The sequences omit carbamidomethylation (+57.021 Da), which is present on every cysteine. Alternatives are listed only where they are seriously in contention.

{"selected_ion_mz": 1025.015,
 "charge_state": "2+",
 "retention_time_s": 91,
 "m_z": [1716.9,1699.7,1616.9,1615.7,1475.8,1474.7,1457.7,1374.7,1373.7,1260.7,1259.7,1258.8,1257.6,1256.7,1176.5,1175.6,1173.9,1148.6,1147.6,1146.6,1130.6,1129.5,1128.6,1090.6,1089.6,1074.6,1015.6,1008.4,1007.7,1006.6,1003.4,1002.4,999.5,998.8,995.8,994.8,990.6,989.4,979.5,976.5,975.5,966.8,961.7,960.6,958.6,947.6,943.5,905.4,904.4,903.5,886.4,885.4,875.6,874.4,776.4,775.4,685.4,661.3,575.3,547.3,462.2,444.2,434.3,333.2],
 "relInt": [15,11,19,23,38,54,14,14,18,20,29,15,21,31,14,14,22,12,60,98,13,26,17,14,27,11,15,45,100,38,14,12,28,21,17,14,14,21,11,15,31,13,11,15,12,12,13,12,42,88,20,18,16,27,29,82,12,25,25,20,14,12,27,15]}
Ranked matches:
  [Acetyl]-FNSAITNLGNTVNNLTSAR [0.75]
Observed mass: 2048.015 Da
Identified fragments: y3 at 333.2 | y4 at 434.3 | y5 at 547.3 | y6 at 661.3 | y7 at 775.4 | y8 at 874.4 | y9 at 975.5 | y10 at 1089.6 | y11 at 1146.6 | y12 at 1259.7 | y13 at 1373.7 | y14 at 1474.7 | b4 at 462.2 | b5 at 575.3 | b8 at 903.5 | b10 at 1074.6 | b11 at 1175.6 | b15 at 1615.7 | b16 at 1716.9 | y11-H2O at 1128.6 | y11-NH3 at 1129.5 | y14-NH3 at 1457.7 | b4-H2O at 444.2 | b8-H2O at 885.4 | b8-NH3 at 886.4 | b9-NH3 at 943.5 | b12-H2O at 1256.7 | b16-NH3 at 1699.7 | y7 isotope at 776.4 | y8 isotope at 875.6 | b8 isotope at 904.4 | y9 isotope at 976.5 | y10 isotope at 1090.6 | y11-NH3 isotope at 1130.6 | y11 isotope at 1147.6 | y12 isotope at 1260.7 | y13 isotope at 1374.7 | y14 isotope at 1475.8 | b15 isotope at 1616.9

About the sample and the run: Proteolytic enzyme: trypsin. Measured on LTQ Orbitrap Velos. Low-resolution MS/MS; allow 0.5 m/z on fragment masses.